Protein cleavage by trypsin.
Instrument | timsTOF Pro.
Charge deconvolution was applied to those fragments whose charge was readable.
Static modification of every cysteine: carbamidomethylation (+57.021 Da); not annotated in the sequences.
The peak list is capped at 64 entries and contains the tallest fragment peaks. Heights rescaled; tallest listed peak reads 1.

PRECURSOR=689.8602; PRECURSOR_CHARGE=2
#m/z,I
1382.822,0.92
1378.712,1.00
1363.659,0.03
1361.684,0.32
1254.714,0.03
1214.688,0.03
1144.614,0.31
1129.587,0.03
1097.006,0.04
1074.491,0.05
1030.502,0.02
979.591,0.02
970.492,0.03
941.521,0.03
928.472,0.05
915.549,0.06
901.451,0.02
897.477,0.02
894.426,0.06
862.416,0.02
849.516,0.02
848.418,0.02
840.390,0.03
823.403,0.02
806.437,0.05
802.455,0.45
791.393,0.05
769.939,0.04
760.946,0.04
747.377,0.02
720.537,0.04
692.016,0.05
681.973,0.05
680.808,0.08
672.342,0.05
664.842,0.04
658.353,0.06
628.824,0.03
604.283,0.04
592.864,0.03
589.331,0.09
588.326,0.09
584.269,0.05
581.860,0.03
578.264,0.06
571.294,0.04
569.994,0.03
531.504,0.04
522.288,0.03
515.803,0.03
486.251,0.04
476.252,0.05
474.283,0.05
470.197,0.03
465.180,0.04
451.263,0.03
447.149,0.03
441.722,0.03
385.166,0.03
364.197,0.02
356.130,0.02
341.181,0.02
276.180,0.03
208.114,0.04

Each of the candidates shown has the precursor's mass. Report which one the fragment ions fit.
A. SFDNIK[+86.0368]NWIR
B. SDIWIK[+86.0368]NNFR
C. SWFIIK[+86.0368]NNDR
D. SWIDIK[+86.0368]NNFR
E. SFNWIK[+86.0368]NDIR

A (SFDNIK[+86.0368]NWIR). Count of matched b and y ions: 6 for A, 0 for B, 0 for C, 0 for D and 1 for E.

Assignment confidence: fairly high
Assignments: 447.15 b4-NH3; 474.28 y3; 571.29 y4-NH3; 588.33 y4; 791.39 b6; 802.46 y5; 915.55 y6; 1074.49 b8-NH3; 1144.61 y8; 1378.71 parent